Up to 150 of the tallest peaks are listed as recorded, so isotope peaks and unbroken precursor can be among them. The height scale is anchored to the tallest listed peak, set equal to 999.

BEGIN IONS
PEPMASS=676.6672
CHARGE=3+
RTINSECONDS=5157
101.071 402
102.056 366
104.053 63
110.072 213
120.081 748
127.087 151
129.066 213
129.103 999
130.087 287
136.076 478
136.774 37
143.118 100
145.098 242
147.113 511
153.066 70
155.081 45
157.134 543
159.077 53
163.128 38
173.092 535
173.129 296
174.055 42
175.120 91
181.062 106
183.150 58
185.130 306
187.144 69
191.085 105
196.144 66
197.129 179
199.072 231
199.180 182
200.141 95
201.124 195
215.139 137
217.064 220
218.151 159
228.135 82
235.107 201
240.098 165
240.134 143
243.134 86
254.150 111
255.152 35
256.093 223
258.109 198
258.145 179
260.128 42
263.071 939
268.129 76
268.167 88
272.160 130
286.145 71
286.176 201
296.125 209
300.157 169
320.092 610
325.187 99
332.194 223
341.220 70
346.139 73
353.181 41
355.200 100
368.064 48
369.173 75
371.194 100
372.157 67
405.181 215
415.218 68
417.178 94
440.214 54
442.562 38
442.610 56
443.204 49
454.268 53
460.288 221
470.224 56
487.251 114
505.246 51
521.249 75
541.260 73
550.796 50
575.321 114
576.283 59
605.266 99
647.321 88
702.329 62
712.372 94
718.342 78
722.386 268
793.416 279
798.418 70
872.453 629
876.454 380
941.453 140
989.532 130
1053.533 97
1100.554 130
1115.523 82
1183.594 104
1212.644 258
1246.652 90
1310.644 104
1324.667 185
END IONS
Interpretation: M[+15.9949]DGITALEQIM[+15.9949]AFDKNAK (prob. 99%)
Mass error: +4.6 ppm
Matched intensity: 48%
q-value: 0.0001
Interpreted peaks: y1-18 at 129.103, b2 at 263.071, immonium F at 120.081, b3 at 320.092, y1 at 147.113, immonium Q at 101.071, immonium E at 102.056, y1-17 at 130.087, y7 at 793.416, y6 at 722.386, b2-64 at 199.072, y3 at 332.194, b3-64 at 256.093, y4 at 460.288, ITA internal at 286.176, y2-17 at 201.124, y2 at 218.151, b17^2 at 941.453, GIT internal at 272.160, y5 at 575.321, GIT-18 internal at 254.150, y11 at 1310.644, LEQ internal at 371.194, b6 at 605.266, y9 at 1053.533, y2-18 at 200.141, y12^2 at 712.372, y11-64 at 1246.652, ITA-18 internal at 268.167, y11-17^2 at 647.321, b7 at 718.342, b6-64 at 541.260, y14^2 at 798.418, TALE internal at 415.218, immonium M at 104.053, b5-64 at 470.224, FDKN internal at 505.246, y6-17^2 at 353.181, GIT-18 internal isotope at 255.152

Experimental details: Sample conditions: organism: Treponema sp. T19; material: cell pellet. Digestion protease: trypsin. Instrument = Q Exactive.